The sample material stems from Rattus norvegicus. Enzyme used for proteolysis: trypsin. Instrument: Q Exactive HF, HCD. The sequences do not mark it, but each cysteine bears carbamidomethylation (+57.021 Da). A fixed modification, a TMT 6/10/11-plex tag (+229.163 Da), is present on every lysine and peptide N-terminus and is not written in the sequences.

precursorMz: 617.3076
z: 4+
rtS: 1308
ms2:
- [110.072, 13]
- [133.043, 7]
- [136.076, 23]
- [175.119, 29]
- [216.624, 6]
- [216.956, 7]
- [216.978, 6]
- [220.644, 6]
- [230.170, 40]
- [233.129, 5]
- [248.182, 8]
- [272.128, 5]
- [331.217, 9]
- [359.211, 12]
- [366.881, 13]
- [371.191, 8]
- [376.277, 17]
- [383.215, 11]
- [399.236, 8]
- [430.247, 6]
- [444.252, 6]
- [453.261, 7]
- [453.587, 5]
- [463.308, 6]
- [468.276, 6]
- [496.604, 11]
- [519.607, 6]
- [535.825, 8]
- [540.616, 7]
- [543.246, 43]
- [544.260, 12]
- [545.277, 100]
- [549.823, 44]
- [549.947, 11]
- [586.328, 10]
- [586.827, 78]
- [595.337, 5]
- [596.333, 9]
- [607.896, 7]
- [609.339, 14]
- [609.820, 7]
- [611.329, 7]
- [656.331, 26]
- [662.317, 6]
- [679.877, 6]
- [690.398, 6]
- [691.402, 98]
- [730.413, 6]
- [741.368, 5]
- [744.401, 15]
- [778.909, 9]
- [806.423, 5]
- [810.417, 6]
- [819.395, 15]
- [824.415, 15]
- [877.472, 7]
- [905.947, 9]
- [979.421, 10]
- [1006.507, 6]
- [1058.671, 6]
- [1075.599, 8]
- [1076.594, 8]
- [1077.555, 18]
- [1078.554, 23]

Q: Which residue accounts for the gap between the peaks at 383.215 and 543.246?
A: Gap of 160.031 observed, consistent with residue mass 160.031 for cysteine (C) with carbamidomethylation.

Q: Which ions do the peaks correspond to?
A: 175.119 y1 +R; 383.215 y3 +HA; 543.246 y4 +C; 272.128 y4(2+); 656.331 y5 +I; 819.395 y6 +Y; 979.421 y7 +C; 331.217 b1 +T; 468.276 b2 +H; 741.368 b5 +SGE; 371.191 b5(2+); 549.823 b6(2+) +K; 366.881 b6(3+); 399.236 b7(3+) +P; 679.877 b8(2+) +Y; 453.587 b8(3+); 744.401 b9(2+) +E; 496.604 b9(3+); 824.415 b10(2+) +C; 549.947 b10(3+); 905.947 b11(2+) +Y; 110.072 immonium H; 133.043 immonium C(cam); 136.076 immonium Y; 230.170 whole tag

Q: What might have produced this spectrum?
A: THSGEKPYECYICHAR (99%)